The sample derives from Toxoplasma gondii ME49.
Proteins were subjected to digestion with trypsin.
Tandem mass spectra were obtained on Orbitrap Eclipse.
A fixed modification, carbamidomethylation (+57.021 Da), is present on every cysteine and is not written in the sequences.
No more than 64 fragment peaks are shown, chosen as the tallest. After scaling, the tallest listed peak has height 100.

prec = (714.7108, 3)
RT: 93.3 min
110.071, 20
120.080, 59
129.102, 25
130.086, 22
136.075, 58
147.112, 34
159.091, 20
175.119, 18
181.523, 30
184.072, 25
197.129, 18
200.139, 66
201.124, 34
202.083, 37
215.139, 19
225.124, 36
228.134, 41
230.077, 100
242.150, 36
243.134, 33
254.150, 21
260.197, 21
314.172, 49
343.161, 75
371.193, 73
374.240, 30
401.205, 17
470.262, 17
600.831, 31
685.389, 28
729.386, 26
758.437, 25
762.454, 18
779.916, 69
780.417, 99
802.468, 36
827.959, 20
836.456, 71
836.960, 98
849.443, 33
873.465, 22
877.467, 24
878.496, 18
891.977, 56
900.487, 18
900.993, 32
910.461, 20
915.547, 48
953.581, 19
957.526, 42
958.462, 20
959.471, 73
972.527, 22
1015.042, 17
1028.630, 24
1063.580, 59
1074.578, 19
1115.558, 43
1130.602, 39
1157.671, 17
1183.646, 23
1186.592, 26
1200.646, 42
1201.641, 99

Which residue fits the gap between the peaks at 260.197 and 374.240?
The step is 114.043; asparagine (N) has residue mass 114.043 and matches it.

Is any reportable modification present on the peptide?
No, none.

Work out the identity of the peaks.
{"y1+ +K": 147.112, "y2+ +I": 260.197, "y3+ +N": 374.240, "y6+ +QFL": 762.454, "y7+ +D": 877.467, "y9+ +SV": 1063.580, "y10+ +H": 1200.646, "y10++": 600.831, "y13++ +GSL": 729.386, "y14++ +T": 779.916, "y15++ +I": 836.456, "y16++ +Q": 900.487, "b2+ +ND": 230.077, "b3+ +L": 343.161, "y1-H2O+": 129.102, "y1-NH3+": 130.086, "y16-NH3++": 891.977, "a2+": 202.083, "int. DLQI": 470.262, "imm. H": 110.071, "imm. F": 120.080, "y14++ iso1": 780.417, "y15++ iso1": 836.960, "y16++ iso1": 900.993}

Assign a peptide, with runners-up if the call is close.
{"NDLQITGSLHSVDQFLNIK": 0.99}
Apparently also in the isolation window: NIAGTVDLLEDLR (2+, m/z 714.89): y1+ 175.119, b2+ 228.134, y6+ 758.437, y7+ 873.465, y10+ 1130.602, y11+ 1201.641